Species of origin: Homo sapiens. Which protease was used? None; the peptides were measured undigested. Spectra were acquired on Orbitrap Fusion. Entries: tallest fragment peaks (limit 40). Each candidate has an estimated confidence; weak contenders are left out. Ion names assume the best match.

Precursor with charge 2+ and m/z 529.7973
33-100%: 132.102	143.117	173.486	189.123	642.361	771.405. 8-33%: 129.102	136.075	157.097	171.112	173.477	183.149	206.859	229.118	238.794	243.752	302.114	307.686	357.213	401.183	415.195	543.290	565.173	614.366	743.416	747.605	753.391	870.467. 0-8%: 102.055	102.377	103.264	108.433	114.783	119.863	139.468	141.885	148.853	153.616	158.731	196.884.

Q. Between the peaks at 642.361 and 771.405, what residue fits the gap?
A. The interval measures 129.044 and matches glutamate (E), residue mass 129.043.

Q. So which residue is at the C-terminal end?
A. Leucine or isoleucine, symbol L/I.

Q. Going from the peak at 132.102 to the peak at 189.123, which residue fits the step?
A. A difference of 57.021 is observed; it matches glycine (G), residue mass 57.021.

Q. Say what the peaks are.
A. 102.055 [E immonium]; 129.102 [int(VG-CO)]; 132.102 [y1]; 157.097 [int(VG)]; 171.112 [y2-H2O]; 189.123 [y2]; 229.118 [int(LD)]; 302.114 [int(DW)]; 357.213 [b3]; 401.183 [int(DWV)]; 415.195 [int(LDW)]; 543.290 [b4]; 614.366 [a5]; 642.361 [b5]; 753.391 [b6-H2O]; 771.405 [b6]; 870.467 [b7]

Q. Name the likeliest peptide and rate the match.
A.
1. KLDWVEVGL | secure, 99%

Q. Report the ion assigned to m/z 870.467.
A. The m/z 870.467 peak is b7, meaning the first 7 residues (KLDWVEV), charge 1+.

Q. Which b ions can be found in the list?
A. b3, b4, b5, b6 and b7.

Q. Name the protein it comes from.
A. Pre-mRNA-processing-splicing factor 8 (PRPF8, Q6P2Q9), residues 486 to 494.

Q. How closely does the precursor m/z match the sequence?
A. The mass error is -0.7 ppm, as the calculated m/z is 529.7977.